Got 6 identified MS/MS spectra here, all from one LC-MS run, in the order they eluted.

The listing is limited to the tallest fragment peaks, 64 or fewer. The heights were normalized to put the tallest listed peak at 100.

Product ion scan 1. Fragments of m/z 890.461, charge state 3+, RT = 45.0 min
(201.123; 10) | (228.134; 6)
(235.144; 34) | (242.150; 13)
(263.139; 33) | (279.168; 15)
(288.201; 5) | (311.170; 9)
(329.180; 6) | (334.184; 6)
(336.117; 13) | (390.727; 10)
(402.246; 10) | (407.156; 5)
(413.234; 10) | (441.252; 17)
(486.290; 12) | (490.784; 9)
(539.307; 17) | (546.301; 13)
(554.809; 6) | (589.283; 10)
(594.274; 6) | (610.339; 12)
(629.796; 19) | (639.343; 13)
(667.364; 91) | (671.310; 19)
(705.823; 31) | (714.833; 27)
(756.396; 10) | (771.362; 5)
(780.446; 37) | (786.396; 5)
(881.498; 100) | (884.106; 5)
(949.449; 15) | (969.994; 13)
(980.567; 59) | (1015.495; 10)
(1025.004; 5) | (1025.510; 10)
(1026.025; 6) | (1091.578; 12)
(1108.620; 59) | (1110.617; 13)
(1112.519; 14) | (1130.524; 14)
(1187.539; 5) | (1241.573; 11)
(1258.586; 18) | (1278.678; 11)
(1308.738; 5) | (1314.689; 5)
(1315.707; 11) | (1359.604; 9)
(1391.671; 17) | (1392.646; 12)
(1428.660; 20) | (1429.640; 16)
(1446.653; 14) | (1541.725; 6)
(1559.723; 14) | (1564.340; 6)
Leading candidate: YVLTAAHC[Carbamidomethyl]VDGATSIQVTLGAHNLR selected as M+2
P(correct): 99%
Formula: C115H187N35O36S; Theoretical neutral mass: 2666.3599 Da; Species: Psylliodes chrysocephalus
Peak labels:
(201.123; 10) = internal-SI | (228.134; 6) = internal-QV
(235.144; 34) = a2 | (242.150; 13) = internal-IQ
(263.139; 33) = b2 | (279.168; 15) = none
(288.201; 5) = y2 | (311.170; 9) = internal-SIQ-H2O
(329.180; 6) = internal-SIQ | (334.184; 6) = y6^2
(336.117; 13) = none | (390.727; 10) = y7^2
(402.246; 10) = y3 | (407.156; 5) = none
(413.234; 10) = none | (441.252; 17) = y8^2
(486.290; 12) = none | (490.784; 9) = y9^2
(539.307; 17) = y4 | (546.301; 13) = y10-NH3^2
(554.809; 6) = y10^2 | (589.283; 10) = none
(594.274; 6) = b11^2 | (610.339; 12) = y5
(629.796; 19) = b12^2 | (639.343; 13) = none
(667.364; 91) = y6 | (671.310; 19) = b13-H2O^2
(705.823; 31) = none | (714.833; 27) = b14-H2O^2
(756.396; 10) = b7 | (771.362; 5) = b15-H2O^2
(780.446; 37) = y7 | (786.396; 5) = none
(881.498; 100) = y8 | (884.106; 5) = precursor-NH3^3
(949.449; 15) = none | (969.994; 13) = none
(980.567; 59) = y9 | (1015.495; 10) = b9
(1025.004; 5) = y19^2 | (1025.510; 10) = y19^2 isotope
(1026.025; 6) = none | (1091.578; 12) = y10-NH3
(1108.620; 59) = y10 | (1110.617; 13) = none
(1112.519; 14) = b10-H2O | (1130.524; 14) = b10
(1187.539; 5) = b11 | (1241.573; 11) = none
(1258.586; 18) = b12 | (1278.678; 11) = none
(1308.738; 5) = y12 | (1314.689; 5) = none
(1315.707; 11) = none | (1359.604; 9) = none
(1391.671; 17) = none | (1392.646; 12) = none
(1428.660; 20) = b14-H2O | (1429.640; 16) = none
(1446.653; 14) = b14 | (1541.725; 6) = b15-H2O
(1559.723; 14) = b15 | (1564.340; 6) = none

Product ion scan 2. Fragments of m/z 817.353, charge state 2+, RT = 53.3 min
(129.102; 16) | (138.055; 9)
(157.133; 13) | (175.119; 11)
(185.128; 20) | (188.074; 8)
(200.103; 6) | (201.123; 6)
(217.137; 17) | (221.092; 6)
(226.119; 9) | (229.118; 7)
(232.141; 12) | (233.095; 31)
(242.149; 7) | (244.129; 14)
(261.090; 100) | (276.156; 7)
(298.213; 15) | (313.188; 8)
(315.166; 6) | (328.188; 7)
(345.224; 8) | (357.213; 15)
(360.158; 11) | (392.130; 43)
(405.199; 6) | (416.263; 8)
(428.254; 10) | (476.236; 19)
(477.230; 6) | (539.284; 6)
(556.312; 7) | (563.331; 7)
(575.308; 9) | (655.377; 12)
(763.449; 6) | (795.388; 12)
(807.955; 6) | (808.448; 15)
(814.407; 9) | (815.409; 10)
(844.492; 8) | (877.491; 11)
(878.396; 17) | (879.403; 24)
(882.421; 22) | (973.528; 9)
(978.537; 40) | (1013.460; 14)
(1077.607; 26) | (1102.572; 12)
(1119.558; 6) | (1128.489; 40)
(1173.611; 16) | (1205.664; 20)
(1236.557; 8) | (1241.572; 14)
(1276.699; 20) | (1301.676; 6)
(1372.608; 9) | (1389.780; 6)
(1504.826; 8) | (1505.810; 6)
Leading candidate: MEMIDMSGYVAEEK selected as M+1
P(correct): 99%
Formula: C68H109N15O25S3; Theoretical neutral mass: 1631.6881 Da; Species: Psylliodes chrysocephalus
Peak labels:
(129.102; 16) = y1-H2O | (138.055; 9) = none
(157.133; 13) = none | (175.119; 11) = none
(185.128; 20) = none | (188.074; 8) = none
(200.103; 6) = none | (201.123; 6) = none
(217.137; 17) = none | (221.092; 6) = none
(226.119; 9) = none | (229.118; 7) = none
(232.141; 12) = none | (233.095; 31) = a2
(242.149; 7) = none | (244.129; 14) = none
(261.090; 100) = b2 | (276.156; 7) = y2
(298.213; 15) = none | (313.188; 8) = none
(315.166; 6) = none | (328.188; 7) = none
(345.224; 8) = none | (357.213; 15) = none
(360.158; 11) = internal-MID | (392.130; 43) = b3
(405.199; 6) = y3 | (416.263; 8) = none
(428.254; 10) = none | (476.236; 19) = y4
(477.230; 6) = none | (539.284; 6) = none
(556.312; 7) = none | (563.331; 7) = none
(575.308; 9) = y5 | (655.377; 12) = none
(763.449; 6) = none | (795.388; 12) = y7
(807.955; 6) = none | (808.448; 15) = none
(814.407; 9) = none | (815.409; 10) = none
(844.492; 8) = none | (877.491; 11) = none
(878.396; 17) = none | (879.403; 24) = none
(882.421; 22) = y8 | (973.528; 9) = none
(978.537; 40) = none | (1013.460; 14) = y9
(1077.607; 26) = none | (1102.572; 12) = none
(1119.558; 6) = none | (1128.489; 40) = y10
(1173.611; 16) = none | (1205.664; 20) = none
(1236.557; 8) = none | (1241.572; 14) = y11
(1276.699; 20) = none | (1301.676; 6) = none
(1372.608; 9) = y12 | (1389.780; 6) = none
(1504.826; 8) = none | (1505.810; 6) = none

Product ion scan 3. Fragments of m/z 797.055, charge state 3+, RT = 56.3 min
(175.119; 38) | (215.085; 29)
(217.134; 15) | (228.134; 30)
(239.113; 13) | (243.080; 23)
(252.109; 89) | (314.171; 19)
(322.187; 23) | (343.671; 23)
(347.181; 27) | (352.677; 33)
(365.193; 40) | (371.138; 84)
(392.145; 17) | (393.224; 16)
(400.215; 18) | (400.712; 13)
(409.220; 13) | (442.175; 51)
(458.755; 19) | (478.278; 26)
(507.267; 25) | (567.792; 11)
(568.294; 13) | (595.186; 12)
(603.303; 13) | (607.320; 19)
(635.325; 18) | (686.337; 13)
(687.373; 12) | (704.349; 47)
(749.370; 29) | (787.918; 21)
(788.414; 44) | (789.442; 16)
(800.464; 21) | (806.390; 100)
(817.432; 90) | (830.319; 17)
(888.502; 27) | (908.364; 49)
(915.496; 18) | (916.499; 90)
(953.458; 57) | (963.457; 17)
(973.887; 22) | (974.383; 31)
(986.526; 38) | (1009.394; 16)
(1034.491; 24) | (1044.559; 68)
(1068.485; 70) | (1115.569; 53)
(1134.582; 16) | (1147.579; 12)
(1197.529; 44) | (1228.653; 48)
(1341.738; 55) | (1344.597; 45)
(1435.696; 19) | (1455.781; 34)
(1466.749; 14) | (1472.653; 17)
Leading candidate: RFGQNTLVQFEDFGNQNAFR selected as M+1
P(correct): 99%
Formula: C106H154N32O32; Theoretical neutral mass: 2387.1407 Da; Species: Psylliodes chrysocephalus
Peak labels:
(175.119; 38) = y1 | (215.085; 29) = none
(217.134; 15) = none | (228.134; 30) = internal-VQ
(239.113; 13) = none | (243.080; 23) = none
(252.109; 89) = none | (314.171; 19) = none
(322.187; 23) = y2 | (343.671; 23) = b6-H2O^2
(347.181; 27) = none | (352.677; 33) = b6^2
(365.193; 40) = none | (371.138; 84) = none
(392.145; 17) = internal-FED | (393.224; 16) = y3
(400.215; 18) = b7-H2O^2 | (400.712; 13) = none
(409.220; 13) = b7^2 | (442.175; 51) = none
(458.755; 19) = b8^2 | (478.278; 26) = none
(507.267; 25) = y4 | (567.792; 11) = none
(568.294; 13) = none | (595.186; 12) = none
(603.303; 13) = b5 | (607.320; 19) = none
(635.325; 18) = y5 | (686.337; 13) = b6-H2O
(687.373; 12) = none | (704.349; 47) = b6
(749.370; 29) = y6 | (787.918; 21) = none
(788.414; 44) = none | (789.442; 16) = a7
(800.464; 21) = none | (806.390; 100) = y7
(817.432; 90) = b7 | (830.319; 17) = none
(888.502; 27) = a8 | (908.364; 49) = none
(915.496; 18) = none | (916.499; 90) = b8
(953.458; 57) = y8 | (963.457; 17) = none
(973.887; 22) = none | (974.383; 31) = none
(986.526; 38) = none | (1009.394; 16) = none
(1034.491; 24) = none | (1044.559; 68) = b9
(1068.485; 70) = y9 | (1115.569; 53) = none
(1134.582; 16) = none | (1147.579; 12) = none
(1197.529; 44) = y10 | (1228.653; 48) = none
(1341.738; 55) = none | (1344.597; 45) = y11
(1435.696; 19) = b12 | (1455.781; 34) = none
(1466.749; 14) = none | (1472.653; 17) = y12

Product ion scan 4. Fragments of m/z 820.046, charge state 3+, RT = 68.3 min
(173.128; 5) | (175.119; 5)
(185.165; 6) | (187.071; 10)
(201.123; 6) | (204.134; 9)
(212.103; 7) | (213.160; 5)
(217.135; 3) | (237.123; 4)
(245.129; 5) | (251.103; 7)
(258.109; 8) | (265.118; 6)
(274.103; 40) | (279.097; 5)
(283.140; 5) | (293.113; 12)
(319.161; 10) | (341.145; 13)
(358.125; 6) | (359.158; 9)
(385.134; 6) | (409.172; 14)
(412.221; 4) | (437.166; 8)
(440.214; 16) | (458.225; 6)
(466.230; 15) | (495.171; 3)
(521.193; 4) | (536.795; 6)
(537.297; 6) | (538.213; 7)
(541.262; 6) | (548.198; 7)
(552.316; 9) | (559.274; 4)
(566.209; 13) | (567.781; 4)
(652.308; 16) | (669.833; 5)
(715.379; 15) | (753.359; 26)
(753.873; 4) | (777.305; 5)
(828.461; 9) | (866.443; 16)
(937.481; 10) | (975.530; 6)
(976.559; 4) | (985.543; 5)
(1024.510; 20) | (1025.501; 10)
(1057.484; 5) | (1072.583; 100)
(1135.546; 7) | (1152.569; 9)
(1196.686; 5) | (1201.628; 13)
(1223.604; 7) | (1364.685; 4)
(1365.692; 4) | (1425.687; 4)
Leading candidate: GEATVTYDDPNAAQSAITWFDGK selected as M+1
P(correct): 95%
Formula: C108H157N27O39; Theoretical neutral mass: 2456.1132 Da; Species: Psylliodes chrysocephalus
Peak labels:
(173.128; 5) = none | (175.119; 5) = none
(185.165; 6) = none | (187.071; 10) = b2
(201.123; 6) = none | (204.134; 9) = y2
(212.103; 7) = none | (213.160; 5) = none
(217.135; 3) = none | (237.123; 4) = none
(245.129; 5) = none | (251.103; 7) = none
(258.109; 8) = b3 | (265.118; 6) = none
(274.103; 40) = none | (279.097; 5) = none
(283.140; 5) = internal-PNA | (293.113; 12) = none
(319.161; 10) = y3 | (341.145; 13) = b4-H2O
(358.125; 6) = none | (359.158; 9) = b4
(385.134; 6) = none | (409.172; 14) = none
(412.221; 4) = none | (437.166; 8) = none
(440.214; 16) = b5-H2O | (458.225; 6) = b5
(466.230; 15) = y4 | (495.171; 3) = internal-TYDD
(521.193; 4) = none | (536.795; 6) = none
(537.297; 6) = none | (538.213; 7) = none
(541.262; 6) = b6-H2O | (548.198; 7) = none
(552.316; 9) = none | (559.274; 4) = b6
(566.209; 13) = none | (567.781; 4) = y10-H2O^2
(652.308; 16) = y5 | (669.833; 5) = none
(715.379; 15) = none | (753.359; 26) = y6
(753.873; 4) = none | (777.305; 5) = none
(828.461; 9) = none | (866.443; 16) = y7
(937.481; 10) = y8 | (975.530; 6) = none
(976.559; 4) = none | (985.543; 5) = none
(1024.510; 20) = y9 | (1025.501; 10) = none
(1057.484; 5) = none | (1072.583; 100) = none
(1135.546; 7) = y10-NH3 | (1152.569; 9) = y10
(1196.686; 5) = none | (1201.628; 13) = none
(1223.604; 7) = y11 | (1364.685; 4) = none
(1365.692; 4) = none | (1425.687; 4) = none

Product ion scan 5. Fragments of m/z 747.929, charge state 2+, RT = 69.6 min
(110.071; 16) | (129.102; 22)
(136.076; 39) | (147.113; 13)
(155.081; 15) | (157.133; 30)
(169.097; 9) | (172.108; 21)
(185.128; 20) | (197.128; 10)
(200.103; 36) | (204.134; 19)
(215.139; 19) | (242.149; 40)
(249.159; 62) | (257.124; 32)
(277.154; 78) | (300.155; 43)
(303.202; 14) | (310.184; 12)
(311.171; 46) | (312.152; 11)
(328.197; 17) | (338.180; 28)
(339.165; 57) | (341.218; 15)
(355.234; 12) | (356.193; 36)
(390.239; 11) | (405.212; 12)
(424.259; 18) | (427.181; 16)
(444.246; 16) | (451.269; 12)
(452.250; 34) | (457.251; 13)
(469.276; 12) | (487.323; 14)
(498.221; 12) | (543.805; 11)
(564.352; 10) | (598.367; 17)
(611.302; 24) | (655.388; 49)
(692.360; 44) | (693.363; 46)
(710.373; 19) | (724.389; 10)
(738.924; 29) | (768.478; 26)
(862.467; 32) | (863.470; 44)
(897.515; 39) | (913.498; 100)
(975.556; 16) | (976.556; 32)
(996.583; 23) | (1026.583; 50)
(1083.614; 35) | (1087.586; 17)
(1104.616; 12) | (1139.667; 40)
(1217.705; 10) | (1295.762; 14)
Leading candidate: LYIQLGLPATFEK selected as M+2
P(correct): 99%
Formula: C72H113N15O19; Theoretical neutral mass: 1491.8337 Da
Peak labels:
(110.071; 16) = none | (129.102; 22) = y1-H2O
(136.076; 39) = immonium Y | (147.113; 13) = y1
(155.081; 15) = none | (157.133; 30) = none
(169.097; 9) = none | (172.108; 21) = none
(185.128; 20) = none | (197.128; 10) = none
(200.103; 36) = none | (204.134; 19) = none
(215.139; 19) = none | (242.149; 40) = none
(249.159; 62) = a2 | (257.124; 32) = none
(277.154; 78) = b2 | (300.155; 43) = none
(303.202; 14) = none | (310.184; 12) = none
(311.171; 46) = none | (312.152; 11) = none
(328.197; 17) = none | (338.180; 28) = none
(339.165; 57) = none | (341.218; 15) = none
(355.234; 12) = none | (356.193; 36) = none
(390.239; 11) = b3 | (405.212; 12) = y3-H2O
(424.259; 18) = none | (427.181; 16) = none
(444.246; 16) = none | (451.269; 12) = none
(452.250; 34) = none | (457.251; 13) = none
(469.276; 12) = none | (487.323; 14) = none
(498.221; 12) = none | (543.805; 11) = none
(564.352; 10) = none | (598.367; 17) = none
(611.302; 24) = none | (655.388; 49) = none
(692.360; 44) = y6 | (693.363; 46) = y6 isotope
(710.373; 19) = none | (724.389; 10) = none
(738.924; 29) = none | (768.478; 26) = none
(862.467; 32) = y8 | (863.470; 44) = y8 isotope
(897.515; 39) = none | (913.498; 100) = none
(975.556; 16) = y9 | (976.556; 32) = y9 isotope
(996.583; 23) = none | (1026.583; 50) = none
(1083.614; 35) = none | (1087.586; 17) = none
(1104.616; 12) = none | (1139.667; 40) = none
(1217.705; 10) = none | (1295.762; 14) = none

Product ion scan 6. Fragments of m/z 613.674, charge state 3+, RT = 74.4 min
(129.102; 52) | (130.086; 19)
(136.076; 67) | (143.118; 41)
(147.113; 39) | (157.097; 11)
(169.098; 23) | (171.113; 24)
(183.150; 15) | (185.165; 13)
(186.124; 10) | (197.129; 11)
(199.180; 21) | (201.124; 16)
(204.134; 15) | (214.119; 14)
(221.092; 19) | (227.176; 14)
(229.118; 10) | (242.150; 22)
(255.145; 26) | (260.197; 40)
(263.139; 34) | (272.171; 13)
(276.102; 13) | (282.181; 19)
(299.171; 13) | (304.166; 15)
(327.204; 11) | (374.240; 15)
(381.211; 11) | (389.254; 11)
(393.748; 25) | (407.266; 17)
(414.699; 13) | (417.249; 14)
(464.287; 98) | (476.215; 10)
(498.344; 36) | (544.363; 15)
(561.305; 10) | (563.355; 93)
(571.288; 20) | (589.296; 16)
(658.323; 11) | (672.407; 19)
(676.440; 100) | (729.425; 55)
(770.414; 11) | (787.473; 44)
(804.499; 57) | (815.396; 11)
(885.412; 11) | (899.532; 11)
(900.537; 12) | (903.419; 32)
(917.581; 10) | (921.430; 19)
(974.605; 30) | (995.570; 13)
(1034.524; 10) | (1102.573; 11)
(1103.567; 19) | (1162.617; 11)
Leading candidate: YGTGPLSSTGLQLVGFIK selected as M+1
P(correct): 99%
Formula: C85H136N20O25; Theoretical neutral mass: 1836.9985 Da; Species: Psylliodes chrysocephalus
Peak labels:
(129.102; 52) = y1-H2O | (130.086; 19) = y1-NH3
(136.076; 67) = immonium Y | (143.118; 41) = internal-GL-CO
(147.113; 39) = y1 | (157.097; 11) = internal-VG
(169.098; 23) = none | (171.113; 24) = internal-GL
(183.150; 15) = none | (185.165; 13) = none
(186.124; 10) = none | (197.129; 11) = none
(199.180; 21) = none | (201.124; 16) = internal-LS
(204.134; 15) = y3^2 | (214.119; 14) = none
(221.092; 19) = b2 | (227.176; 14) = none
(229.118; 10) = none | (242.150; 22) = internal-LQ
(255.145; 26) = none | (260.197; 40) = y2
(263.139; 34) = none | (272.171; 13) = none
(276.102; 13) = none | (282.181; 19) = y5^2
(299.171; 13) = internal-GLQ | (304.166; 15) = internal-VGF
(327.204; 11) = none | (374.240; 15) = none
(381.211; 11) = none | (389.254; 11) = y3-H2O
(393.748; 25) = none | (407.266; 17) = y3
(414.699; 13) = none | (417.249; 14) = internal-LVGF
(464.287; 98) = y4 | (476.215; 10) = b5
(498.344; 36) = none | (544.363; 15) = none
(561.305; 10) = a6 | (563.355; 93) = y5
(571.288; 20) = b6-H2O | (589.296; 16) = b6
(658.323; 11) = b7-H2O | (672.407; 19) = none
(676.440; 100) = y6 | (729.425; 55) = none
(770.414; 11) = none | (787.473; 44) = y7-NH3
(804.499; 57) = y7 | (815.396; 11) = none
(885.412; 11) = none | (899.532; 11) = none
(900.537; 12) = none | (903.419; 32) = b10-H2O
(917.581; 10) = y8 | (921.430; 19) = b10
(974.605; 30) = y9 | (995.570; 13) = none
(1034.524; 10) = b11 | (1102.573; 11) = none
(1103.567; 19) = none | (1162.617; 11) = none

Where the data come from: The sample comes from Psylliodes chrysocephalus. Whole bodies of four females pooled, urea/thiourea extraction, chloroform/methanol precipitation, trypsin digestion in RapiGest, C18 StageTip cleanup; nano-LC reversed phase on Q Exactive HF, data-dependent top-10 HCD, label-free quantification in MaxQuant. Sample details: material: whole body, adult females (pool of 4). The protein sample was treated with trypsin for digestion. How were the ions fragmented? By HCD.